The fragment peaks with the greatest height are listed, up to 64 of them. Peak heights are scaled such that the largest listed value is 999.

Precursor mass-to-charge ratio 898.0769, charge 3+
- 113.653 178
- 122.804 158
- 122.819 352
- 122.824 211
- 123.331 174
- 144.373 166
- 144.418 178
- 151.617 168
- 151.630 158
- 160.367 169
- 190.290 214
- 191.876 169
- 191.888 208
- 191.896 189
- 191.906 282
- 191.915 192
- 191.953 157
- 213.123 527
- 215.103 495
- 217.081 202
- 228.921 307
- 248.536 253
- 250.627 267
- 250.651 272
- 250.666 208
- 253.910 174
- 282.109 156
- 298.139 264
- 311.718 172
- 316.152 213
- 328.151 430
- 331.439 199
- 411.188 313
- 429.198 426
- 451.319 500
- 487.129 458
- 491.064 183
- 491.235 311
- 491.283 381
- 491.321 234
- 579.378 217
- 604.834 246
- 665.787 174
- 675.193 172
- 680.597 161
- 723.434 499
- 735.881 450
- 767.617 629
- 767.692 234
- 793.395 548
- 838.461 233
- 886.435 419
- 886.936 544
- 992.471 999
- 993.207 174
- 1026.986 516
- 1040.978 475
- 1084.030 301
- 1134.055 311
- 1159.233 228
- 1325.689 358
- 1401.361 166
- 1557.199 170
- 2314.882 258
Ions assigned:
| m/z | ion |
|---|---|
| 451.319 | y1 |
| 579.378 | y2 |
| 723.434 | y4 |
| 838.461 | y5 |
| 604.834 | y8++ |
| 735.881 | y10++ |
| 793.395 | y11++ |
| 886.435 | y12++ |
| 992.471 | y14++ |
| 213.123 | b2 |
| 328.151 | b3 |
| 429.198 | b4 |
| 1026.986 | y15-H3PO4++ |
| 1134.055 | y17-H3PO4++ |
| 411.188 | b4-H2O |
| 298.139 | VDT-H2O internal |
| 316.152 | VDT internal |
| 886.936 | y12++ isotope |
Hits: {"(ac)-AVDTLS(ph)PDWDFDRVDDGSQK(tmtpro)": 0.99}
PTMs: acetylation on the N-terminus, phosphorylation on S6 and a TMTpro tag on K20
Matched intensity: 41%
Bond coverage: 12 of 19
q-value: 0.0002
Protein: WASH complex subunit 4 (Washc4, Q3UMB9)
Taxon: Mus musculus
Precursor neutral mass: 2691.209 Da
Stretches of unproven order: A1-V2, L5-S6, P7-D8, F11-D12, R13-D15, G17-S18

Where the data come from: Species: Mus musculus. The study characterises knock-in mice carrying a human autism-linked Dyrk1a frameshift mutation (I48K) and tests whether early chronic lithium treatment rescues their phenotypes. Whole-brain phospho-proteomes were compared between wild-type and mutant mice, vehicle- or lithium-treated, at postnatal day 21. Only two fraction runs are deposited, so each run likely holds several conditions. Sample conditions: material: whole brain; time: postnatal day 21; extract: phosphopeptide immunoaffinity enrichment. The proteins were cleaved with trypsin. These are HCD spectra acquired on Orbitrap Fusion.